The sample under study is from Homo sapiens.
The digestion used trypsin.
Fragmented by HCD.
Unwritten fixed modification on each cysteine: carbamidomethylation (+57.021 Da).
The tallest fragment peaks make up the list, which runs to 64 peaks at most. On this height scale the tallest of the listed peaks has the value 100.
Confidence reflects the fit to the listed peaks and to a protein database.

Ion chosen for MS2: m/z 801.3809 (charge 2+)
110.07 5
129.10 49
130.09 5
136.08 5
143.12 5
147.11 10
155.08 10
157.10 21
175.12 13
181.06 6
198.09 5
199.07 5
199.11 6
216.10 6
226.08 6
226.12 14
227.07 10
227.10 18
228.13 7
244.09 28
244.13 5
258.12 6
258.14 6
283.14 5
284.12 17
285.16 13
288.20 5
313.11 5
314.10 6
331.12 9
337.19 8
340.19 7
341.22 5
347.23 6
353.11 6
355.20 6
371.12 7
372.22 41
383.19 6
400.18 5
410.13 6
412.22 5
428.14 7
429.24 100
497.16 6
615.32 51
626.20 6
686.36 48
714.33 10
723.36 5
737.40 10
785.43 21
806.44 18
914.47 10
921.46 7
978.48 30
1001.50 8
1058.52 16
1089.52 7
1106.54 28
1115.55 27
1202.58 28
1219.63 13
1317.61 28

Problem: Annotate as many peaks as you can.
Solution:
147.11 y1 +K
372.22 y3 +PQ
429.24 y4 +G
615.32 y5 +W
686.36 y6 +A
785.43 y7 +V
914.47 y8 +E
1001.50 y9 +S
1058.52 y10 +G
1115.55 y11 +G
1202.58 y12 +S
1317.61 y13 +D
157.10 b2 +GV
285.16 b3 +Q
400.18 b4 +D
130.09 y1-NH3
258.14 y2-NH3
355.20 y3-NH3
412.22 y4-NH3
714.33 y14-H2O++
129.10 a2
155.08 int. GP
216.10 int. QD-CO
226.12 int. PQ
228.13 int. VQ
244.09 int. QD
258.12 int. AW
283.14 int. GPQ
313.11 int. QDS-H2O
331.12 int. QDS

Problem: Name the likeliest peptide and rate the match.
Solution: GVQDSGGSEVAWGPQK - confident

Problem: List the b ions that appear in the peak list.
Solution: b2, b3 and b4.

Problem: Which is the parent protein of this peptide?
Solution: MRN complex-interacting protein (MRNIP, Q6NTE8), residues 164 to 179.